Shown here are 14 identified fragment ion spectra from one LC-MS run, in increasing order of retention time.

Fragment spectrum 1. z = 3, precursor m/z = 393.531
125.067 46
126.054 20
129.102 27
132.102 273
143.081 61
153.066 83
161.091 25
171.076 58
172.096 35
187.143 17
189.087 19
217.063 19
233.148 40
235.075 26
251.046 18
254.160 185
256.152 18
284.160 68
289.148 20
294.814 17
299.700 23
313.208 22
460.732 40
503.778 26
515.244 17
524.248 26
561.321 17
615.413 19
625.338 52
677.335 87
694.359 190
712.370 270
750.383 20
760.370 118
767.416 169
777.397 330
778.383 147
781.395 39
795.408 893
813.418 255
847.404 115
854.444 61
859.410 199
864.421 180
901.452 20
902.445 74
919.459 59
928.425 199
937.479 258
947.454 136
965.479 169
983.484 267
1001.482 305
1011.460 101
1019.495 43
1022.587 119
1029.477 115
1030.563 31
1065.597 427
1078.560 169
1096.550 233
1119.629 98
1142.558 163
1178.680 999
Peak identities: y1 (132.10); y2 (233.15); b2 (254.16); b4 2+ (256.15); b9-H2O 2+ (515.24); b9 2+ (524.25); b5 (625.34); b6-H2O (694.36); b6 (712.37); b7-CH4SO (795.41); b7 (859.41); b8-H2O (928.43); b9-CH4SO (983.48); b9-H2O (1029.48)
What it could be:
1. RPKENSM(ox)STL: confident
Bonds covered: 7 of 9 | Neutral mass: 1177.571 Da

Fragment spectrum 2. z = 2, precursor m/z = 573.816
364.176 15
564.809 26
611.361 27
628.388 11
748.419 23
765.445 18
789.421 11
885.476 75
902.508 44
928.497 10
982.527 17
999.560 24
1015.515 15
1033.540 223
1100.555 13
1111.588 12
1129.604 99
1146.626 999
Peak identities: b3-H2O (364.18); parent-H2O 2+ (564.81); y5-NH3 (611.36); y5 (628.39); y6-NH3 (748.42); y6 (765.45); y7-NH3 (885.48); y7 (902.51); b7 (928.50); y8-NH3 (982.53); y8 (999.56); b8 (1015.52); parent (1146.63)
What it could be:
1. FPHHPRRSL: confident
Bonds covered: 6 of 8 | Neutral mass: 1145.617 Da

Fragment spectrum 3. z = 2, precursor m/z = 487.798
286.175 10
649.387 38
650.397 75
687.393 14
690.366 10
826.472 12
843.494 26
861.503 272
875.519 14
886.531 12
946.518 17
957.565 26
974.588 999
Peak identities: y6 (650.40); b7 (687.39); b8-NH3 (826.47); b8 (843.49); y8-NH3 (886.53); parent (974.59)
What it could be:
1. APRPPPARL: probable
Bonds covered: 3 of 8 | Neutral mass: 973.581 Da

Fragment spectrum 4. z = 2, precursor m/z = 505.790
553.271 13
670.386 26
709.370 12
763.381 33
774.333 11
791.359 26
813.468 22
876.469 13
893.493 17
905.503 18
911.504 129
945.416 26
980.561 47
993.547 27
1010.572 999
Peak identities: b5 (553.27); y6 (670.39); b6 (709.37); b7-NH3 (763.38); b8-NH3 (876.47); b8 (893.49); parent (1010.57)
What it could be:
1. SPRPDRALV: probable
Bonds covered: 4 of 8 | Neutral mass: 1009.565 Da

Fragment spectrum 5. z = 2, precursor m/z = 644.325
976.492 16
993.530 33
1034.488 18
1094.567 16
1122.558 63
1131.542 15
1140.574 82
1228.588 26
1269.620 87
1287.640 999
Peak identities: b10-NH3 (976.49); b10 (993.53); y10 (1034.49); a11 (1094.57); b11 (1122.56); y11 (1131.54); parent (1287.64)
What it could be:
1. RPRAPAASGEEF: probable
Bonds covered: 4 of 11 | Neutral mass: 1286.635 Da

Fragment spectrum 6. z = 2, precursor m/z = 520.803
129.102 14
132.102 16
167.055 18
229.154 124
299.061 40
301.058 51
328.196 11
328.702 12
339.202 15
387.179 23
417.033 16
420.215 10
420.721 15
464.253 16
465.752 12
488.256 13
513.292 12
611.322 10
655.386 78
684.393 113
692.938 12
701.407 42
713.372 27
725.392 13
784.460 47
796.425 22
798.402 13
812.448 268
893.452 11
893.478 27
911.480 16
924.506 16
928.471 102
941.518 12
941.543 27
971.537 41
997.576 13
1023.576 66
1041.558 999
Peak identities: y1 (132.10); y2 (229.15); y3-H2O (339.20); b6 (684.39); a7 (784.46); b7 (812.45); y8-NH3 (924.51)
What it could be:
1. VPRPPHQPL: confident
Bonds covered: 3 of 8 | Neutral mass: 1039.591 Da

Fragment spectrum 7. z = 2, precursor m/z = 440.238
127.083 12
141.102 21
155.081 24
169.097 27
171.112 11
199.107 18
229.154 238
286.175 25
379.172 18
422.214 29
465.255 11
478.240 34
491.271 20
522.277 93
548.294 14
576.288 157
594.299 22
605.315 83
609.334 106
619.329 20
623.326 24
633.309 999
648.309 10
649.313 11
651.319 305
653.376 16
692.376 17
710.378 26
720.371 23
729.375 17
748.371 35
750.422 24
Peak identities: internal-GP (155.08); a2 (199.11); y2 (229.15); y3 (286.18); b4-H2O (422.21); internal-PRGPG (465.26); internal-PRGPGG (522.28); b6-H2O (576.29); b6 (594.30); a7 (623.33); b7-H2O (633.31); b7 (651.32); y7 (653.38); b8 (748.37); y8 (750.42)
What it could be:
1. EPRGPGGPL: confident
Bonds covered: 5 of 8 | Neutral mass: 878.461 Da

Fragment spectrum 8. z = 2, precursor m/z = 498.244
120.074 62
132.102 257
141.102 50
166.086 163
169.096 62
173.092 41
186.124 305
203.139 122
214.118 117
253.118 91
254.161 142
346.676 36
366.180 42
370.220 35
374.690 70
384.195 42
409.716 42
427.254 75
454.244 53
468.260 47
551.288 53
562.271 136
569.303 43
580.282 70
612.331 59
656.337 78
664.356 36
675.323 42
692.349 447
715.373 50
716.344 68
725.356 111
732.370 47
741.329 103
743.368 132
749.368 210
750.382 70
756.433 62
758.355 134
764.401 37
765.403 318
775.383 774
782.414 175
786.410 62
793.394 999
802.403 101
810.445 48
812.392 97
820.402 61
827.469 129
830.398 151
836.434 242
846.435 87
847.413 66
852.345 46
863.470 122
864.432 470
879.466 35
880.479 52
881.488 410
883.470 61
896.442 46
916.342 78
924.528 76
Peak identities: y1 (166.09); y2 (253.12); b2 (254.16); b4 (468.26); b5-H2O (551.29); b5 (569.30); b6 (656.34); a7 (715.37); b7-H2O (725.36); b7 (743.37); a8 (802.40); b8-H2O (812.39); b8 (830.40)
What it could be:
1. RPDVTSSSF: probable
Bonds covered: 6 of 8 | Neutral mass: 994.473 Da

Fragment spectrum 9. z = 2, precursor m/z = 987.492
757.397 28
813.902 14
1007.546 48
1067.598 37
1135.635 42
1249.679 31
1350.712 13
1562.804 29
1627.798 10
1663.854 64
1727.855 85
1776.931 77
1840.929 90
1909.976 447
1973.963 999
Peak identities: b6 (757.40); b13 2+ (813.90); b8 (1007.55); b9 (1135.64); b10 (1249.68); b11 (1350.71); b13-CH4SO (1562.80); b14-CH4SO (1663.85); b14 (1727.86); b15-CH4SO (1776.93); b15 (1840.93); parent (1973.96)
What it could be:
1. FPENLRHLKNTM(ox)ETID: confident
Bonds covered: 8 of 15 | Neutral mass: 1972.969 Da

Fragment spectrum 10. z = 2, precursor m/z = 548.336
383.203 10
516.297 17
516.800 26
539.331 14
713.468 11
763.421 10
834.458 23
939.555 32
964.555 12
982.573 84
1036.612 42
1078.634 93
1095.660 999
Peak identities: b3 (383.20); parent-H2O 2+ (539.33); y6 (713.47); b6-NH3 (763.42); b7-NH3 (834.46); y8 (939.56); b8 (964.56); parent (1095.66)
What it could be:
1. RPEQRLALL: probable
Bonds covered: 3 of 8 | Neutral mass: 1094.657 Da

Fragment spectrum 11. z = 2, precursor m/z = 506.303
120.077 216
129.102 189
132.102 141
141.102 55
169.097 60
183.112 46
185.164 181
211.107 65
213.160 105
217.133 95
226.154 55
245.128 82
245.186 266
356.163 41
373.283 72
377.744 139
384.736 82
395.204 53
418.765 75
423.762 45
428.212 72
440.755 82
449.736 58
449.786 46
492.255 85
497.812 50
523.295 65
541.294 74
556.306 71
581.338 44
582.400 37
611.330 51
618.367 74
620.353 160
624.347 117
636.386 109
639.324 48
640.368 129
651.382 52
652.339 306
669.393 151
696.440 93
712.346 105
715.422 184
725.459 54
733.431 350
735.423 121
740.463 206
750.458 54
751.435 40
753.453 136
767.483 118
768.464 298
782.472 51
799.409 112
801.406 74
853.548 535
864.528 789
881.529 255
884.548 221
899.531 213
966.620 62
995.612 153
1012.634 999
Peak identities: y1 (132.10); a2 (217.13); b2 (245.13); y2 (245.19); y3 (373.28); internal-ASHV (395.20); y8-H2O 2+ (423.76); b8 2+ (440.76); internal-PASHV (492.26); a6 (611.33); internal-PASHVK (620.35); b6 (639.32); y6 (696.44); y7 (767.48); y8 (864.53)
What it could be:
1. FPASHVKLL: confident
Bonds covered: 6 of 8 | Neutral mass: 1010.591 Da

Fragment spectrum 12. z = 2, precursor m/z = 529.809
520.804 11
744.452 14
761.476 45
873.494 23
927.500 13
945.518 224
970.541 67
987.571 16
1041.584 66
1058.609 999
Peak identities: parent-H2O 2+ (520.80); y6-NH3 (744.45); y6 (761.48); y7-NH3 (873.49); b8 (927.50); y8-NH3 (970.54); y8 (987.57); parent (1058.61)
What it could be:
1. APEFRRLGL: probable
Bonds covered: 3 of 8 | Neutral mass: 1057.603 Da

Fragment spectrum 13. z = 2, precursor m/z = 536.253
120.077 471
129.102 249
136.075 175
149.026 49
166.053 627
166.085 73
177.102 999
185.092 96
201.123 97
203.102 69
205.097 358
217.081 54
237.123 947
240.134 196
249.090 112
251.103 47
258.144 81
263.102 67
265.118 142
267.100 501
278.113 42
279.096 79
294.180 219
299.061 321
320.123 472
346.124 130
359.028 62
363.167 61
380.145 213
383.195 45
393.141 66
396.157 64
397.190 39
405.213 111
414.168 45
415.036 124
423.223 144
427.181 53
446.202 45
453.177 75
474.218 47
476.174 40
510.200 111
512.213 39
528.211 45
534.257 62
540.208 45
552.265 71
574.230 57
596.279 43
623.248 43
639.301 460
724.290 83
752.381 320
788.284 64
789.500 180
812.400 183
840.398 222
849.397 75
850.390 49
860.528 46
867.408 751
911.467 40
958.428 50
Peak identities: y1 (166.09); a2 (177.10); b2 (205.10); y2 (294.18); b3 (320.12); internal-SEE (346.12); y3-H2O (405.21); y3 (423.22); internal-SEEK (474.22); y4-H2O (534.26); y4 (552.27); y5 (639.30); y6 (752.38); y7-H2O (849.40); y7 (867.41)
What it could be:
1. GFDLSEEKF: confident
Bonds covered: 7 of 8 | Neutral mass: 1070.491 Da

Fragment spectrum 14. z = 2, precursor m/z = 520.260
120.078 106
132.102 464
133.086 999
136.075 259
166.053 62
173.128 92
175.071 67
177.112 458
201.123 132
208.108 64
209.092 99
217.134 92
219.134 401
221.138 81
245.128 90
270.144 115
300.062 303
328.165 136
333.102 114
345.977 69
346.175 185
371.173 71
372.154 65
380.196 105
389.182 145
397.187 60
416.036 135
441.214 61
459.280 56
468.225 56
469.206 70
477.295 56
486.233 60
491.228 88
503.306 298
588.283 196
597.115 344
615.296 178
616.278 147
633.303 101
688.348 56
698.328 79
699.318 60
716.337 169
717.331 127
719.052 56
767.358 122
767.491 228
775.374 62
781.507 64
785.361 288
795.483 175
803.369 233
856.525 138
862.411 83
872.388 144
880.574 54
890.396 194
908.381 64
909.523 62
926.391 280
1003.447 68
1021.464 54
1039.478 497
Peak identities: y1 (132.10); Imm-Y (136.08); y2-H2O (201.12); b2-H2O (208.11); b2-NH3 (209.09); y2 (219.13); internal-PFT-H2O (328.17); internal-PFT (346.18); b3-H2O (371.17); b3-NH3 (372.15); b3 (389.18); b4-H2O (468.23); b4-NH3 (469.21); b4 (486.23); b5-H2O (615.30); b5-NH3 (616.28); b5 (633.30); b6-H2O (716.34); b6-NH3 (717.33); b7-H2O (803.37); b8-H2O (890.40)
What it could be:
1. QPYPFTSSL: confident
Bonds covered: 5 of 8 | Neutral mass: 1038.505 Da

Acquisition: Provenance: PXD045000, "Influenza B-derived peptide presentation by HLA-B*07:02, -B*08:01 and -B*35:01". Species: Homo sapiens. Sample conditions: strain: C1R.B*07:02; material: B-lymphoblastoid cells; genotype: transfected with HLA-B*07:02; treatment: uninfected; extract: HLA class I peptides immunopurified with W6/32 antibody; fraction: pool 1. Enzyme: none (no digestion step). Instrument: Q Exactive.